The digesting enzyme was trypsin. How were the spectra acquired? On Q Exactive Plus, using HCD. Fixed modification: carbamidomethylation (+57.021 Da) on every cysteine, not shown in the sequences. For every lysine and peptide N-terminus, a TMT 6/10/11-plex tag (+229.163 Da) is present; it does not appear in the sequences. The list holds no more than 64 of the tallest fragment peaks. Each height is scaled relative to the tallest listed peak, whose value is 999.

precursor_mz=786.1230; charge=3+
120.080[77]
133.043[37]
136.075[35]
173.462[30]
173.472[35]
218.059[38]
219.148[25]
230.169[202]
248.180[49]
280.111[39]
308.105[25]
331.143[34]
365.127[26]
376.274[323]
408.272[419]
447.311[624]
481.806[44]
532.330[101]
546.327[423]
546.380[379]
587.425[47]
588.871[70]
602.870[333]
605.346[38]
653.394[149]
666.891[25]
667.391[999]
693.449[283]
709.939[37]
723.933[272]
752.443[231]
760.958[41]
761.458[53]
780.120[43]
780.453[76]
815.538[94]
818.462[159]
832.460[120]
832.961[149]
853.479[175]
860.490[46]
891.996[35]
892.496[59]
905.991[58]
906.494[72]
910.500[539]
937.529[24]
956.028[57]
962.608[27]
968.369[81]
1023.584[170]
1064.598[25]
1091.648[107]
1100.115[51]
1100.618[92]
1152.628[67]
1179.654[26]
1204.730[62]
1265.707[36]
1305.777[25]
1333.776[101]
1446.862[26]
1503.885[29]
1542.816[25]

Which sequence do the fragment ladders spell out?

Precursor (3+) at m/z 786.1230: neutral mass 2355.347 Da.

y ladder from the C-terminus, baseline water + proton = 19.018:
y1 376.274: +357.256 = K(+229.16)
y2 447.311: +71.037 = A
y3 546.380: +99.069 = V
y4 693.449: +147.069 = F
y5 853.479: +160.030 = C(+57.02)
y6 910.500: +57.021 = G
y7 1023.584: +113.084 = L/I
y8 1152.628: +129.044 = E
y9 1265.707: +113.079 = L/I
The whole peptide (MH+) lies 1090.65 above the last y ion, matching an unresolved gap

b series from the N-terminal end, starting value H+ (1.007):
b1 587.425: +586.418 = K(+229.16) with the terminal +229.16
b3 815.538: +228.113 = a gap that may be D + L/I, or E + V, or M + P (this step gives no order)
b4 962.608: +147.070 = F
b5 1091.648: +129.040 = E
b6 1204.730: +113.082 = L/I
b7 1333.776: +129.046 = E
b8 1446.862: +113.086 = L/I
b9 1503.885: +57.023 = G

Combined: K<gap 228.113>FELELGCFVAK. These steps give only the mass of each gap. I and L are not distinguished.

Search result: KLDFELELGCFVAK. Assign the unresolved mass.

LD accounts for the 228.113 gap (calc. 228.111).
Its calculated mass is 2355.348 Da, and the precursor gives 2355.347.

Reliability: 0.99
Ion assignments: {"y1": 376.27, "y2": 447.31, "y3": 546.38, "y4": 693.45, "y5": 853.48, "y6": 910.50, "y7": 1023.58, "y8": 1152.63, "y9": 1265.71, "b1": 587.43, "b3": 815.54, "b3^2": 408.27, "b4": 962.61, "b4^2": 481.81, "b5": 1091.65, "b5^2": 546.33, "b6": 1204.73, "b6^2": 602.87, "b7": 1333.78, "b7^2": 667.39, "b8": 1446.86, "b8^2": 723.93, "b9": 1503.89, "b9^2": 752.44, "b10^2": 832.46, "b11^2": 905.99, "a7": 1305.78, "p-18^3": 780.12, "p-17^3": 780.45, "int. GC": 218.06, "int. CF-28": 280.11, "int. CF": 308.11, "int. LGC": 331.14, "int. GCF": 365.13, "F immonium": 120.08, "C(cam) immonium": 133.04, "intact tag": 230.17, "b10^2+i": 832.96, "b11^2+i": 906.49}